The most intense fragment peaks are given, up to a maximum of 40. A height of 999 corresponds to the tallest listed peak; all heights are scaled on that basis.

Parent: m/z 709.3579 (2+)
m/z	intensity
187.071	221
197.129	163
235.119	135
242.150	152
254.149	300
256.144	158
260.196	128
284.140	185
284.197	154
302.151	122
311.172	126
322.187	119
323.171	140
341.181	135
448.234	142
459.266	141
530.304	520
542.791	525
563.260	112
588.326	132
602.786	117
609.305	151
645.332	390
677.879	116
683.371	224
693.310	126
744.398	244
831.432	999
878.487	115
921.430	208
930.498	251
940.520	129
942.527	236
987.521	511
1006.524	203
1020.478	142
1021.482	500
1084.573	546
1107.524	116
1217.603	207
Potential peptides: {"GEFPGVSVDAGGGLR": "99%"}
Monoisotopic mass: 1416.6997 Da; Share of listed intensity explained: 54%; Bond coverage: 9 of 14; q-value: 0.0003; Source protein: Bacteriochlorophyll a protein (fmoA, Q46393); Location: 271-285; Protein's organism: Chlorobaculum tepidum; Order not shown by the fragments: G1-E2, G11-R15
Peak annotations: y9 = 831.432 | y12 = 1084.573 | y12++ = 542.791 | y6 = 530.304 | y11 = 987.521 | y7 = 645.332 | internal PGV = 254.149 | y10 = 930.498 | y8 = 744.398 | b2 = 187.071 | y5 = 459.266 | y7++ = 323.171 | internal PGVS = 341.181 | internal FPG = 302.151

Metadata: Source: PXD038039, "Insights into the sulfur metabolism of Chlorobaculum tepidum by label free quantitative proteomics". The analysed material came from Chlorobaculum tepidum TLS. Sample details: material: whole cell lysate; time: 40 hours post incubation. Digest: trypsin. Fragmentation: HCD.